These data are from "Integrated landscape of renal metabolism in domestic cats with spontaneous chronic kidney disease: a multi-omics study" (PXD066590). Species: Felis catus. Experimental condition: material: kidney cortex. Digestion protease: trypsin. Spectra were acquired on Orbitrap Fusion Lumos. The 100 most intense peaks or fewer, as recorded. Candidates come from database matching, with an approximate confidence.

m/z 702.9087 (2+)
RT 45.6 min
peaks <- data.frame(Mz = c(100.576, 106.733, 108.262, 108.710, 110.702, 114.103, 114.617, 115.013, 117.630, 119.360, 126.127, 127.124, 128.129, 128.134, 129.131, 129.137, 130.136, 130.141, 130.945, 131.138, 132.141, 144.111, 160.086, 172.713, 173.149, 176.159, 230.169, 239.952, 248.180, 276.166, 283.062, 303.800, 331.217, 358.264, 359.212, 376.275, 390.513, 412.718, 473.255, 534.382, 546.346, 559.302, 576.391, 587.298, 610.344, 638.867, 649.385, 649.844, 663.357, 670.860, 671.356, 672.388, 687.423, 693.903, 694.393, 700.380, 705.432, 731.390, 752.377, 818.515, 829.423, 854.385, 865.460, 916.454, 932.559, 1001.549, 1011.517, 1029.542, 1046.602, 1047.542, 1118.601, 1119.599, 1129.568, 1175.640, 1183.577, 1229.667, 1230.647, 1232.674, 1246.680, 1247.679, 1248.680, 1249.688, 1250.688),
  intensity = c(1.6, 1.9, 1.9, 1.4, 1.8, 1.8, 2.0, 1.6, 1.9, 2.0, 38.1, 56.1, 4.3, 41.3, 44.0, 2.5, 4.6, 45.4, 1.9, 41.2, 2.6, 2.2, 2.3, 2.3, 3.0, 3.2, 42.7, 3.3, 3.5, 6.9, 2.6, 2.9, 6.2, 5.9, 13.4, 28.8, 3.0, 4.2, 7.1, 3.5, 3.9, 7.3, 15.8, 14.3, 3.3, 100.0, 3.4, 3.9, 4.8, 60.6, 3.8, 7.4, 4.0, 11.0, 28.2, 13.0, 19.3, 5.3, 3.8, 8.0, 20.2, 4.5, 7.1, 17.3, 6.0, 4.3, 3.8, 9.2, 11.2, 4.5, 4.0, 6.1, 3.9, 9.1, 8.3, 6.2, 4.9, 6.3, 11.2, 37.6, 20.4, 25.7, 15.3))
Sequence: [TMT6plex]-ENNIESIK[TMT6plex]
Assignment confidence: 99%
Formula: C55[13C]8H107N13[15N]2O20; Precursor mass error: +0.2 ppm; Backbone bonds with an ion: 7 of 7; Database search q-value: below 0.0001; Protein's organism: Felis catus; Neutral mass: 1403.803 Da
Ions assigned: 127.124 -> tag reporter, 130.141 -> tag reporter, 129.131 -> tag reporter, 230.169 -> intact tag, 128.134 -> tag reporter, 131.138 -> tag reporter, 126.127 -> tag reporter, 376.275 -> y1, 694.393 -> precursor-NH3 2+, 829.423 -> b5, 705.432 -> y4, 916.454 -> b6, 576.391 -> y3, 587.298 -> b3, 359.212 -> b1, 700.380 -> b4, 1046.602 -> y7, 693.903 -> precursor-H2O 2+, 1029.542 -> b7, 818.515 -> y5, 672.388 -> a4, 559.302 -> a3, 473.255 -> b2, 331.217 -> a1, 932.559 -> y6, 358.264 -> y1-H2O, 130.136 -> tag reporter, 128.129 -> tag reporter, 1001.549 -> a7, 687.423 -> y4-H2O, 132.141 -> tag reporter iso1, 129.137 -> tag reporter